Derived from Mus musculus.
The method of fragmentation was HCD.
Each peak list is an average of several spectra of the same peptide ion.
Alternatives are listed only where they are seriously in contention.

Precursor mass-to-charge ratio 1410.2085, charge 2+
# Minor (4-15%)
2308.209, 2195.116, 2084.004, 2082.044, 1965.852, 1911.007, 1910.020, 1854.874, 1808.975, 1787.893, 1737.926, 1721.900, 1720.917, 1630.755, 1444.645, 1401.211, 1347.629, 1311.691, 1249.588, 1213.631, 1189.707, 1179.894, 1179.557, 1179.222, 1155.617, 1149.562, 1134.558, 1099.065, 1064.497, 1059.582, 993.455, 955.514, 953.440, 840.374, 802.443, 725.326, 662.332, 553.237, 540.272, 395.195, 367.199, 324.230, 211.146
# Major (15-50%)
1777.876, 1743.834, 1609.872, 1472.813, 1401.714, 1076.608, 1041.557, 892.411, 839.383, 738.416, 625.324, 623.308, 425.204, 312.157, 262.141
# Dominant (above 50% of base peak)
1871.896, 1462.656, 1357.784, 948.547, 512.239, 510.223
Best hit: Q(pyro)SPVDIDTATAQHDPALQPLLISYDK
Chance of being right: 0.99
PTMs: cyclisation to pyroglutamate on Q1; Chemical formula: C125H195N31O43; Cleavages seen: 19 of 25
Annotated peaks: 948.547 y8, 1357.784 y12, 512.239 y4, 1462.656 b14, 510.223 b5, 1871.896 b18, 625.324 y5, 623.308 b6, 312.157 int(PVD), 1743.834 b17, 1609.872 y14, 1401.714 parent-17^2, 1472.813 y13, 738.416 y6, 1041.557 y19^2, 1076.608 y9, 892.411 b9-18, 262.141 y2, 425.204 y3, 839.383 b8, 324.230 int(PLL), 2195.116 b21, 2308.209 b22, 1059.582 y9-17, 1911.007 y17 iso1, 1155.617 y21^2, 1630.755 b16, 1401.211 parent-18^2, 1347.629 b13, 1808.975 y16, 395.195 b4, 211.146 int(PL), 2082.044 b20, 840.374 b8 iso1, 1720.917 y15-17, 1910.020 y17, 1064.497 b11-18, 1737.926 y15, 367.199 a4, 540.272 int(PVDID), 1444.645 b14-18, 955.514 y17^2, 993.455 b10-18, 1854.874 b18-17, 1099.065 y20^2, 1721.900 y15-17 iso1